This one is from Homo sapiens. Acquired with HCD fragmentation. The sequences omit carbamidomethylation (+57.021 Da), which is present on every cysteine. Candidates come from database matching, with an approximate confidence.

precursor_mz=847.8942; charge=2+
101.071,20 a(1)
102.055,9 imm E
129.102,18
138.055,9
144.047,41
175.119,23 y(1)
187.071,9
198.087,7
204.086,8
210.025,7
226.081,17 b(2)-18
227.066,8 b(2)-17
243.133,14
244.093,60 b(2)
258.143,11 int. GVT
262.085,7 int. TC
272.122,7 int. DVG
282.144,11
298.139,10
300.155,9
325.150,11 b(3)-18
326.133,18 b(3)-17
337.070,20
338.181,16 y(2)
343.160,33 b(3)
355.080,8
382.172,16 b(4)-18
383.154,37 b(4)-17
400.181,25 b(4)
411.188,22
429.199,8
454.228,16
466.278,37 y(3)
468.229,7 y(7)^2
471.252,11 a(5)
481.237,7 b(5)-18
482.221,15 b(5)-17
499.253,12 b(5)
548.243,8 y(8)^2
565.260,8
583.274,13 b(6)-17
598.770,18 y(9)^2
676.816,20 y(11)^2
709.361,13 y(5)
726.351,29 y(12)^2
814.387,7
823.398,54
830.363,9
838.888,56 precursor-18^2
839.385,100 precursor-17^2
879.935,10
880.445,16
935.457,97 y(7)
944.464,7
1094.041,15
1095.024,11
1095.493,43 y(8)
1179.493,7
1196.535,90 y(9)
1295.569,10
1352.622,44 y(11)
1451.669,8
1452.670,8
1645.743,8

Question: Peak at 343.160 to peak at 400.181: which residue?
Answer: The two peaks differ by 57.021; this matches glycine (G), residue mass 57.021.

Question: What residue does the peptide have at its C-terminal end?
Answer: R, arginine.

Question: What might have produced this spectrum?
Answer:
- QDVGVTCPEQDKYR (confidence 0.99)

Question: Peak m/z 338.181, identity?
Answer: The peak at m/z 338.181 is y(2): the last 2 residues (YR), charge 1+.

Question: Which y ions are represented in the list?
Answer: y1, y2, y3, y5, y7, y8, y9, y11 and y12.